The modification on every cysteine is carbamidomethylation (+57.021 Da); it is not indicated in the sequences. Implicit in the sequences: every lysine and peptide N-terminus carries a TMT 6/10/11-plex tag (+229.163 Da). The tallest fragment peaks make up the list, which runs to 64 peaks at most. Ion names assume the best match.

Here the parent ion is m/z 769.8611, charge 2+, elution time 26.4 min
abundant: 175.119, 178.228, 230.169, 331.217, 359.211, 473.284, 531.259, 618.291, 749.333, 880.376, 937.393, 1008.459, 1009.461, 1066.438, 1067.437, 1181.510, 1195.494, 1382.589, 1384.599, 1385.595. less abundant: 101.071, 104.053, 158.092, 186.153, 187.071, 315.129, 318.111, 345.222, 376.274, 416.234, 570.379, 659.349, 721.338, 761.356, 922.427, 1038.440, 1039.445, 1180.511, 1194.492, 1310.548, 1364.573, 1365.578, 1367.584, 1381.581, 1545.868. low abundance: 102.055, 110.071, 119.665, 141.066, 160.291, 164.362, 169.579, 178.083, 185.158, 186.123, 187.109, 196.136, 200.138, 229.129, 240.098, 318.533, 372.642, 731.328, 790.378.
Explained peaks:
m/z 175.12: y1 +R
m/z 345.22: y3 +VA
m/z 473.28: y4 +Q
m/z 659.35: y6 +GE
m/z 790.38: y7 +M
m/z 1008.46: y9 +SM
m/z 1180.51: y11 +GD
m/z 359.21: b1 +E
m/z 416.23: b2 +G
m/z 531.26: b3 +D
m/z 618.29: b4 +S
m/z 749.33: b5 +M
m/z 880.38: b6 +M
m/z 937.39: b7 +G
m/z 1066.44: b8 +E
m/z 1194.49: b9 +Q
m/z 158.09: y1-NH3
m/z 229.13: y2-NH3
m/z 731.33: b5-H2O
m/z 331.22: a1
m/z 721.34: a5
m/z 1038.44: a8
m/z 761.36: parent-NH3++
m/z 187.07: int(GE)
m/z 315.13: int(GEQ)
m/z 318.11: int(MGE)
m/z 101.07: immonium Q
m/z 102.06: immonium E
m/z 104.05: immonium M
m/z 230.17: cleaved tag
m/z 1009.46: y9 iso1
m/z 1039.45: a8 iso1
m/z 1067.44: b8 iso1
Putative peptide: EGDSMMGEQVAR
Confidence in the match: high, 99%
Elemental formula: C58[13C]4H104N17[15N]O23S2
Theoretical neutral mass: 1537.7068 Da
From protein: Prostaglandin reductase 1 (Ptgr1, P97584)

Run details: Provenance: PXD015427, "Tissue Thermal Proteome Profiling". Sample organism: Rattus norvegicus. Heated tissue or blood lysates processed with modified SP3, trypsin digestion, TMT10 labelling; shotgun LC-MS/MS on Q Exactive and Orbitrap Fusion Lumos. Proteins were cut into peptides with trypsin. The fragments were produced by HCD.